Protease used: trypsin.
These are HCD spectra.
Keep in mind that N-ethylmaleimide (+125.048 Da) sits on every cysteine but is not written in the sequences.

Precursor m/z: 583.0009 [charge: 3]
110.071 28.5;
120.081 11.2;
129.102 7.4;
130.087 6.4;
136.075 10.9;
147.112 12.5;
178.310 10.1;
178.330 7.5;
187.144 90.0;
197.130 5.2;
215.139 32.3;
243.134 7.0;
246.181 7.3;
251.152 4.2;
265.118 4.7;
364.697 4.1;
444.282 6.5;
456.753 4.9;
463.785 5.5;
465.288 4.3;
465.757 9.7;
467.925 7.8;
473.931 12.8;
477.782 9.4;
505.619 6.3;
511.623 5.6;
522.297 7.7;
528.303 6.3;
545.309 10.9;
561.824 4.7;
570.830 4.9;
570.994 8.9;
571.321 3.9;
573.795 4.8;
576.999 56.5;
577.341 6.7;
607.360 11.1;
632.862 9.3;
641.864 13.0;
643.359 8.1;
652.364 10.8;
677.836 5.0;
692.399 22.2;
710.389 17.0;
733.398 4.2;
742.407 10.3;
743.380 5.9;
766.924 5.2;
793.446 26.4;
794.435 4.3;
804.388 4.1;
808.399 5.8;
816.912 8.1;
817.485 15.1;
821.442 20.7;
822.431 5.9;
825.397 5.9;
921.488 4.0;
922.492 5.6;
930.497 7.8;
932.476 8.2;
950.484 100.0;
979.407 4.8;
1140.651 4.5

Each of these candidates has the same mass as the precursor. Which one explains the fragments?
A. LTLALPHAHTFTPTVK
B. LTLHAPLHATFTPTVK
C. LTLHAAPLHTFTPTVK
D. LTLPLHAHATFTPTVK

Option C: LTLHAAPLHTFTPTVK. A count of matched b and y ions gives 14 for A, 13 for B, 20 for C and 11 for D.

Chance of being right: 99%
Assignments:
mz,ion
147.112,y1
246.181,y2
444.282,y4
692.399,y6
793.446,y7
930.497,y8
465.757,y8^2
522.297,y9^2
1140.651,y10
570.830,y10^2
641.864,y12^2
710.389,y13^2
473.931,y13^3
766.924,y14^2
511.623,y14^3
545.309,y15^3
215.139,b2
465.288,b4
607.360,b6
817.485,b8
477.782,b9^2
528.303,b10^2
652.364,b12^2
129.102,y1-H2O
130.087,y1-NH3
456.753,y8-H2O^2
561.824,y10-H2O^2
632.862,y12-H2O^2
197.130,b2-H2O
643.359,b12-H2O^2
742.407,b14-H2O^2
187.144,a2
576.999,p-H2O^3
251.152,internal LH
110.071,Imm-H
120.081,Imm-F